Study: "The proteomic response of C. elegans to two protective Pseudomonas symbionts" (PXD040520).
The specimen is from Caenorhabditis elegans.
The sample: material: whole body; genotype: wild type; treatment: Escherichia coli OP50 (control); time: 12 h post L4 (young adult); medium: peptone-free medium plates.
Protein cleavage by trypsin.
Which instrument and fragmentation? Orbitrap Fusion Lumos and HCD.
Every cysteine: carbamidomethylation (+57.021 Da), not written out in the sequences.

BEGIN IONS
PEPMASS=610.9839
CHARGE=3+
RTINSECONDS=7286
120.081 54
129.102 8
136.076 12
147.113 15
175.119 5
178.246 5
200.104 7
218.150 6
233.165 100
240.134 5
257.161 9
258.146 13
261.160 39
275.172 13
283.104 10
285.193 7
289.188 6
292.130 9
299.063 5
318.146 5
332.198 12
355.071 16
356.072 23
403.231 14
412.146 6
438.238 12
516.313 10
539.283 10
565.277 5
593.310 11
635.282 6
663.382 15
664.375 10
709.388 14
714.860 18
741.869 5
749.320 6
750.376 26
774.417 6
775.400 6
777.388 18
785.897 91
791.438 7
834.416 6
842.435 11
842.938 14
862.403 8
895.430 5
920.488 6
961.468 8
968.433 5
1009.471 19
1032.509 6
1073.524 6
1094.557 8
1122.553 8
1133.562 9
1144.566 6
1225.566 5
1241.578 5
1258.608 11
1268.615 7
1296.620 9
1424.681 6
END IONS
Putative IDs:
- FLAAGLNADNLVATYQK with a sodium ion in place of a proton (+21.982 Da); the site is not settled: very likely
Protein: Large ribosomal subunit protein uL18 (rpl-5, P49405)
Residues: 225-241
Observed mass: 1829.930 Da
Identified fragments: [(120.081, "imm. F"), (129.102, "y1-H2O"), (136.076, "imm. Y"), (147.113, "y1"), (200.104, "internal AAG"), (233.165, "a2"), (257.161, "y2-H2O"), (258.146, "y2-NH3"), (261.160, "b2"), (275.172, "y2"), (292.130, "internal YQ"), (332.198, "b3"), (403.231, "b4"), (438.238, "y3"), (539.283, "y4"), (709.388, "y6"), (714.860, "y13++"), (741.869, "y14-NH3++"), (750.376, "y14++"), (777.388, "y15-NH3++"), (785.897, "y15++"), (842.435, "y16++"), (842.938, "y16++ isotope"), (895.430, "b9"), (1009.471, "b10"), (1073.524, "y9"), (1094.557, "a11"), (1122.553, "b11"), (1144.566, "y10"), (1241.578, "y11-NH3"), (1258.608, "y11")]